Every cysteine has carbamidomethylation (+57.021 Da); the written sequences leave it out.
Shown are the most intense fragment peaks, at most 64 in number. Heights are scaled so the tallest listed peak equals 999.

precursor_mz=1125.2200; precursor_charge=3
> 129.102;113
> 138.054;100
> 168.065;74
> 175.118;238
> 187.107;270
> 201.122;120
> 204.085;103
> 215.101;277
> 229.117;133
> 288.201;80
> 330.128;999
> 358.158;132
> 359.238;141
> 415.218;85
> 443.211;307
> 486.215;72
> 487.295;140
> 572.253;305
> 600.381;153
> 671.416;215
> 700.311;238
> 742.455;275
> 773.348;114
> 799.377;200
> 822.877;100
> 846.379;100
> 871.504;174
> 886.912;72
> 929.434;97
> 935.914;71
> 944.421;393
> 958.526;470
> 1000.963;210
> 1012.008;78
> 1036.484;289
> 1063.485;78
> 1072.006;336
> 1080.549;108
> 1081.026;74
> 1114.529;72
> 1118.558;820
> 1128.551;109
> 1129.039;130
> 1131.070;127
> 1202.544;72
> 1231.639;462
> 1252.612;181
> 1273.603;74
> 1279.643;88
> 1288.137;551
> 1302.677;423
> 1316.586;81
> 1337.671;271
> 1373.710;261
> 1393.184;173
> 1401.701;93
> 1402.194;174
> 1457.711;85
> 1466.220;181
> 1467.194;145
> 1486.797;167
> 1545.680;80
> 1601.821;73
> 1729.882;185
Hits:
* DVDLEQVANETHGHVGADLAALCSEAALQAIR	0.99
Chemical formula: C141H229N43O51S
Theoretical neutral mass: 3372.6368 Da
Source protein: Transitional endoplasmic reticulum ATPase (VCP, P55072)
Protein's organism: Homo sapiens
Neutral mass: 3372.638 Da
Ion assignments:
175.118 → y1
187.107 → a2
201.122 → internal DL-28
215.101 → b2
229.117 → internal DL
288.201 → y2
330.128 → b3
358.158 → internal DLE
359.238 → y3
415.218 → a4
443.211 → b4
486.215 → internal DLEQ
487.295 → y4
572.253 → b5
600.381 → y5
671.416 → y6
700.311 → b6
742.455 → y7
773.348 → b14^2
799.377 → b7
822.877 → b15^2
871.504 → y8
886.912 → b17^2
935.914 → b18-17^2
944.421 → b18^2
958.526 → y9
1000.963 → b19^2
1012.008 → y20^2
1036.484 → b20^2
1063.485 → b21-17^2
1072.006 → b21^2
1080.549 → y21^2
1118.558 → y10
1128.551 → b22^2
1131.070 → y22^2
1231.639 → y11
1252.612 → y24^2
1288.137 → y25^2
1302.677 → y12
1316.586 → b25^2
1337.671 → y26^2
1373.710 → y13
1393.184 → y27-17^2
1401.701 → y27^2
1402.194 → y27^2+i
1457.711 → y28-17^2
1466.220 → y28^2
1486.797 → y14
1545.680 → b14
1601.821 → y15
1729.882 → y17

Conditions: The material is from Homo sapiens. MS/MS fragmentation: HCD.